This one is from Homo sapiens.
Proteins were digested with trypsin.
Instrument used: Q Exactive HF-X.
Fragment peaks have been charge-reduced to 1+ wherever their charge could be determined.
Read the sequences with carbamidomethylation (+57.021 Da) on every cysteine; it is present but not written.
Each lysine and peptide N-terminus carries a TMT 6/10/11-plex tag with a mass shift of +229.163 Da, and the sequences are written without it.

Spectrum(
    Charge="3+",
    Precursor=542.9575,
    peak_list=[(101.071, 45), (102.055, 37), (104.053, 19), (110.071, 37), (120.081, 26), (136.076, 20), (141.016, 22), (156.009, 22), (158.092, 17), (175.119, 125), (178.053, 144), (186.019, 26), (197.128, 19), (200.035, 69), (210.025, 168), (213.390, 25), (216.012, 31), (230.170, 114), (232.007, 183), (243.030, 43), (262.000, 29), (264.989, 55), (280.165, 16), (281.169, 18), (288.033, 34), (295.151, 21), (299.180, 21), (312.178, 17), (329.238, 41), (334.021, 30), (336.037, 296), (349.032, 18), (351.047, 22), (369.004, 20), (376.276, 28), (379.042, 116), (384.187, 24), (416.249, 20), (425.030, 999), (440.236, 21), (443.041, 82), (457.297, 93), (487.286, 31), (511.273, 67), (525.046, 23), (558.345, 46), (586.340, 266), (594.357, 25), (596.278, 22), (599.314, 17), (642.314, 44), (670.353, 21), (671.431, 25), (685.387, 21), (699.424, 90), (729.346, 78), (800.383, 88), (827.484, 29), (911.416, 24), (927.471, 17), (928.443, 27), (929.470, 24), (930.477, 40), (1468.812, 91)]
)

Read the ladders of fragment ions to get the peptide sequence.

Precursor neutral mass is 1625.851 Da (m/z 542.9575, charge state 3+).

From a start of water plus a proton (19.018), the y ions read from the C-terminal end:
y1 175.119: +156.101 = R
y2 312.178: +137.059 = H
y3 440.236: +128.058 = Q
y4 511.273: +71.037 = A
y5 642.314: +131.041 = M
y6 729.346: +87.032 = S
y7 800.383: +71.037 = A
y8 928.443: +128.060 = Q
What remains between the final y ion and the whole peptide (MH+)? 698.41 = a gap (residues unknown)

Take a proton (1.007) as the start and read the b series from the N-terminus:
b1 329.238: +328.231 = V with the terminal +229.16
b2 457.297: +128.059 = Q
b3 586.340: +129.043 = E
b4 699.424: +113.084 = L/I
b5 827.484: +128.060 = Q

The spectrum is assigned to VQELQASMAQHR, calculated mass 1625.851 Da. The masses do not tell L from I, so that choice is not read from the ladders.

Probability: 0.99
Peak assignments: 175.119: y1; 312.178: y2; 440.236: y3; 511.273: y4; 642.314: y5; 729.346: y6; 800.383: y7; 928.443: y8; 329.238: b1; 457.297: b2; 586.340: b3; 699.424: b4; 827.484: b5; 158.092: y1-NH3; 295.151: y2-NH3; 911.416: y8-NH3; 558.345: a3; 671.431: a4; 101.071: imm. Q; 102.055: imm. E; 104.053: imm. M; 110.071: imm. H; 230.170: tag ion